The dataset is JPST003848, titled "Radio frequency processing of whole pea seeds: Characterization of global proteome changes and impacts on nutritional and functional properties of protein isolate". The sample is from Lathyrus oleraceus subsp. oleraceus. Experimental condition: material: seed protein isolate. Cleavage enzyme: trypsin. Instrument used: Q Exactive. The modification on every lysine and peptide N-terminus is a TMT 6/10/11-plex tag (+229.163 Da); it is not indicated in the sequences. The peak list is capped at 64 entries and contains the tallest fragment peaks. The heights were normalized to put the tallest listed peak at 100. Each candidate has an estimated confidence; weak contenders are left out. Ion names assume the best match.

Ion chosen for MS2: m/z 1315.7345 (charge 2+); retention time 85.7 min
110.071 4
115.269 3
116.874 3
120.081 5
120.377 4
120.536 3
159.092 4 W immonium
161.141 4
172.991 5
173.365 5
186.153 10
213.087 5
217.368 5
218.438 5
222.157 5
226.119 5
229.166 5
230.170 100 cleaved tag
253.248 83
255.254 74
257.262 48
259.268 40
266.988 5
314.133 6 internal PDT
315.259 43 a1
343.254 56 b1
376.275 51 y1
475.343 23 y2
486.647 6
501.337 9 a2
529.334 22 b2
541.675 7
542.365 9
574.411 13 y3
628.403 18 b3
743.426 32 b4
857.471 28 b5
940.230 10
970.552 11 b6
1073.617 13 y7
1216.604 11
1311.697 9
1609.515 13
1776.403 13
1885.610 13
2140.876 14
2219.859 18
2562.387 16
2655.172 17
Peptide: IWVDNISATQISPDTWVVK [confident, 99%]
PTMs: only the fixed ones
Theoretical neutral mass: 2629.4521 Da
Cleavages seen: 10 of 18
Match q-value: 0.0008
Taxon: Pisum sativum
Residues whose order the peaks leave open: S7-S12, P13-W16